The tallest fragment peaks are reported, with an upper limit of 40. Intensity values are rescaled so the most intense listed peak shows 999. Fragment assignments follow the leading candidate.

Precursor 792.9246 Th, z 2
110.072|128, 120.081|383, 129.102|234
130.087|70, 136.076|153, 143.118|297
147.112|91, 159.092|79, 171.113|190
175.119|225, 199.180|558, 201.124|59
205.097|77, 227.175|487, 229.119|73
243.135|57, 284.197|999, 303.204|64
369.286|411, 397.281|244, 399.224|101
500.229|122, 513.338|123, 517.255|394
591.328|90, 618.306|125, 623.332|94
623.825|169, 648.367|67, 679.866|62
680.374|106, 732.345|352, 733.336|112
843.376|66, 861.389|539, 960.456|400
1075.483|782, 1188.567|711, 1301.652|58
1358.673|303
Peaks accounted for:
175.119 y1
517.255 y4
618.306 y5
732.345 y6
861.389 y7
960.456 y8
1075.483 y9
1188.567 y10
1301.652 y11
1358.673 y12
227.175 b2
284.197 b3
397.281 b4
500.229 y4-NH3
843.376 y7-H2O
199.180 a2
369.286 a4
143.118 internal-LG-CO
171.113 internal-LG
201.124 internal-LD-CO
229.119 internal-LD
399.224 internal-GILD
Shortlist:
1) LLGILDVENTPC[+71.0371]AR | 70%

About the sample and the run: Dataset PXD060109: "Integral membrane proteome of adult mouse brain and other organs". Sample origin: Mus musculus. The sample: genotype: wild type; material: heart; extract: integral membrane fraction (carbonate-extracted); time: adult. Proteolytic enzyme: trypsin.